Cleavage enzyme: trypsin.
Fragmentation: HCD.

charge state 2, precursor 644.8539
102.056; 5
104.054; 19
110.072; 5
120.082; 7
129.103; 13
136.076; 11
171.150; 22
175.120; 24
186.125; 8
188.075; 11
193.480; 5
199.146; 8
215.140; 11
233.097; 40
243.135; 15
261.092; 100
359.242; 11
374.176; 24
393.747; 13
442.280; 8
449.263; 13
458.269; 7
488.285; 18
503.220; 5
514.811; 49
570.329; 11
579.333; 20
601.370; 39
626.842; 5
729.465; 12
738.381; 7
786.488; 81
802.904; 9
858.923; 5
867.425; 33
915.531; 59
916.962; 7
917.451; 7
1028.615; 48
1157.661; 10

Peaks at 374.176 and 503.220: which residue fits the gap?
Between the peaks lies a gap of 129.044, matching glutamate (E), for which the residue mass is 129.043.

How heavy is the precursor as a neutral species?
Result 1287.693 Da; calc: (m/z − 1.00728) × 2.

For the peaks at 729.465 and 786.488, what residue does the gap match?
The observed gap, 57.023, agrees with the residue mass of glycine (G), 57.021.

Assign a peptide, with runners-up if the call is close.
MELEGKLEALR
Conf.: very high, 99%
Not ruled out: none

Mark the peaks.
ion	m/z
imm E	102.056
imm M	104.054
y1	175.120
internal GK	186.125
internal EL-CO	215.140
a2	233.097
internal EL	243.135
b2	261.092
y3	359.242
b3	374.176
y7(2+)	393.747
y8-H2O(2+)	449.263
y8(2+)	458.269
y4	488.285
b4	503.220
y9(2+)	514.811
y10-H2O(2+)	570.329
y10(2+)	579.333
y5	601.370
y6	729.465
y7	786.488
y8	915.531
y9	1028.615
y10	1157.661

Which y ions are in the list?
y1, y3, y4, y5, y6, y7, y8, y9 and y10.

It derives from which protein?
Keratin, type II cytoskeletal 78 (KRT78, Q8N1N4), residues 230 to 240.

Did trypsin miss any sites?
The peptide has 1, after K6.